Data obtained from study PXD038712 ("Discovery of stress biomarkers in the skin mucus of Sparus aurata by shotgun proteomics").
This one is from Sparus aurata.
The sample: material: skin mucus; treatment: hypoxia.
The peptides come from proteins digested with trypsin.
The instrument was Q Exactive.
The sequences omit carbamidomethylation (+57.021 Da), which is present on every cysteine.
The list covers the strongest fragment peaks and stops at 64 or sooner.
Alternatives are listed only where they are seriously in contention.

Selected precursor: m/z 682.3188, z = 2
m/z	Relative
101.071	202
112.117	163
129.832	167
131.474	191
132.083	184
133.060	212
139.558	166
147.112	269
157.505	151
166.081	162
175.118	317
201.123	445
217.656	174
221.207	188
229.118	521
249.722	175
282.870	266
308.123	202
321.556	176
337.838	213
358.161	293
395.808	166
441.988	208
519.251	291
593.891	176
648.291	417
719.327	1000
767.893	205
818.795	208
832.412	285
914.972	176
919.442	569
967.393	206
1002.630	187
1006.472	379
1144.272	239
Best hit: IDESSLAETQDR - 0.99
Modified residues: none
Chemical formula: C54H90N16O25
Calculated monoisotopic mass: 1362.6263 Da
Taxon: Sparus aurata
Measured neutral mass: 1362.623 Da
Order taken from the database: I1-D2, T9-D11
Ions assigned: 101.071 immonium Q | 175.118 y1 | 201.123 a2 | 229.118 b2 | 358.161 b3 | 519.251 y4 | 648.291 y5 | 719.327 y6 | 832.412 y7 | 919.442 y8 | 1006.472 y9